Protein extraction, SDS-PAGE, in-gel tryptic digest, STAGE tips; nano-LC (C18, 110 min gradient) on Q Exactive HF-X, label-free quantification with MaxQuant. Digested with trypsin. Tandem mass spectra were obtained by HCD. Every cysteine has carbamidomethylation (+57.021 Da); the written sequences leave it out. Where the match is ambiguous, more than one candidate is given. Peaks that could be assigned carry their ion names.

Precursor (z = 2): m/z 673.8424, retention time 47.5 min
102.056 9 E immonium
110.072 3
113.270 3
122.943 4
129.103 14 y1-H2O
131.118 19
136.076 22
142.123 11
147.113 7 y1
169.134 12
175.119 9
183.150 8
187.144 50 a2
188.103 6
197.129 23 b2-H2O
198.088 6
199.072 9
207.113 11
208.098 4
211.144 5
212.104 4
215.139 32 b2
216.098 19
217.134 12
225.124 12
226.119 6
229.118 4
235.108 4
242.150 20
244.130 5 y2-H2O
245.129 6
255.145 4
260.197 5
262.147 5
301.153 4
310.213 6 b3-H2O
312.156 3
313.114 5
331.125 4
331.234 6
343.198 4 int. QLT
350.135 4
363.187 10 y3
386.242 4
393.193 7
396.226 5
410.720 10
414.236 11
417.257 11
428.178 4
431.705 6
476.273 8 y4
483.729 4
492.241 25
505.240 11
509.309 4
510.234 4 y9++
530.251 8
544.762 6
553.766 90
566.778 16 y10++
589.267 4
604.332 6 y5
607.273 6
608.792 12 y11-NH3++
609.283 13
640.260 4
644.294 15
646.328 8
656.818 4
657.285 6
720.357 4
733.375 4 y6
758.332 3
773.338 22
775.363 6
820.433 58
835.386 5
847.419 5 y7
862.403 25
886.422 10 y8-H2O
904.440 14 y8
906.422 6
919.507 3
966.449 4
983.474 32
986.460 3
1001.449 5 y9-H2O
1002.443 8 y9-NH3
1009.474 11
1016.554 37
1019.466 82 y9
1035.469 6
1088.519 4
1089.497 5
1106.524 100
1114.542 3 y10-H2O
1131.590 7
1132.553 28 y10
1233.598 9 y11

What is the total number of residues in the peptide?
Its length is 12 residues.

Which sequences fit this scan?
ITIDGNEQLTDK
Match confidence: 0.99
Probable co-eluting peptide: YADKEIDAEPLENHMSR, charge 3, m/z 673.32; its peaks: y1 at 175.119 | b2 at 235.108 | b3 at 350.135 | y3 at 393.193 | y4 at 530.251 | b5 at 607.273 | y5 at 644.294 | b6 at 720.357 | y6 at 773.338 | b7 at 835.386 | b8 at 906.422 | y8 at 983.474 | b9 at 1035.469